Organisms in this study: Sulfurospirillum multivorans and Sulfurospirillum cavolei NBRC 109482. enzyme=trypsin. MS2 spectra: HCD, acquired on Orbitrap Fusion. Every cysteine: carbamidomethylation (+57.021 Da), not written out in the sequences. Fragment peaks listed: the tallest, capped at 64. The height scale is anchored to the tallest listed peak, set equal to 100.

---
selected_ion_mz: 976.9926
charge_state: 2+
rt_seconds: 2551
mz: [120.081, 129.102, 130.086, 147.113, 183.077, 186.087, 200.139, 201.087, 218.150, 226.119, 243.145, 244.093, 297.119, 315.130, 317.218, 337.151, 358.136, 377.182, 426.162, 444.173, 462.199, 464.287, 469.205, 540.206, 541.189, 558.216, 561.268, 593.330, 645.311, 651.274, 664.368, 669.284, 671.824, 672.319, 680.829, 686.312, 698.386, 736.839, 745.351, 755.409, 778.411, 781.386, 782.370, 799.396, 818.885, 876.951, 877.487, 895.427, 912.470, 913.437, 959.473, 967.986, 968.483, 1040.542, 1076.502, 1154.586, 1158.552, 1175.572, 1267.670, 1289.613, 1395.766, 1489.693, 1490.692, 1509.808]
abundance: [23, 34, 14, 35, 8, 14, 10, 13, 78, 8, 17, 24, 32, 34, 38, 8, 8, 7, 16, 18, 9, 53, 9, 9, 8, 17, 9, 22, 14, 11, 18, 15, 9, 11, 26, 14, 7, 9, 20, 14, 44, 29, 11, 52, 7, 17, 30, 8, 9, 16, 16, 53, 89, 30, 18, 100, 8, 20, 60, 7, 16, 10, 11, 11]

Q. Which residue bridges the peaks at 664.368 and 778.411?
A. The distance between the peaks is 114.043, which fits the residue mass of asparagine (N), 114.043.

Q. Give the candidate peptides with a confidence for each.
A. EANENKINYVNAEFVAK, 0.99

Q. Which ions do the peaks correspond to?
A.
- 147.113: y(1)
- 218.150: y(2)
- 317.218: y(3)
- 464.287: y(4)
- 593.330: y(5)
- 664.368: y(6)
- 778.411: y(7)
- 877.487: y(8)
- 1040.542: y(9)
- 1154.586: y(10)
- 1267.670: y(11)
- 1395.766: y(12)
- 698.386: y(12)²⁺
- 1509.808: y(13)
- 755.409: y(13)²⁺
- 876.951: y(15)²⁺
- 912.470: y(16)²⁺
- 201.087: b(2)
- 315.130: b(3)
- 444.173: b(4)
- 558.216: b(5)
- 686.312: b(6)
- 799.396: b(7)
- 913.437: b(8)
- 1076.502: b(9)
- 1175.572: b(10)
- 1289.613: b(11)
- 645.311: b(11)²⁺
- 680.829: b(12)²⁺
- 1489.693: b(13)
- 745.351: b(13)²⁺
- 818.885: b(14)²⁺
- 129.102: y(1)-H2O
- 130.086: y(1)-NH3
- 200.139: y(2)-H2O
- 183.077: b(2)-H2O
- 297.119: b(3)-H2O
- 426.162: b(4)-H2O
- 540.206: b(5)-H2O
- 541.189: b(5)-NH3
- 669.284: b(6)-NH3
- 781.386: b(7)-H2O
- 782.370: b(7)-NH3
- 895.427: b(8)-H2O
- 1158.552: b(10)-NH3
- 671.824: b(12)-H2O²⁺
- 672.319: b(12)-NH3²⁺
- 736.839: b(13)-NH3²⁺
- 967.986: parent-H2O²⁺
- 968.483: parent-NH3²⁺
- 186.087: internal AN
- 243.145: internal NK
- 244.093: internal NE
- 358.136: internal NEN
- 377.182: internal NYV
- 462.199: internal NAEF
- 120.081: imm. F
- 1490.692: b(13) 13C

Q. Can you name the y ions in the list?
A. y1, y2, y3, y4, y5, y6, y7, y8, y9, y10, y11, y12, y13, y15 and y16.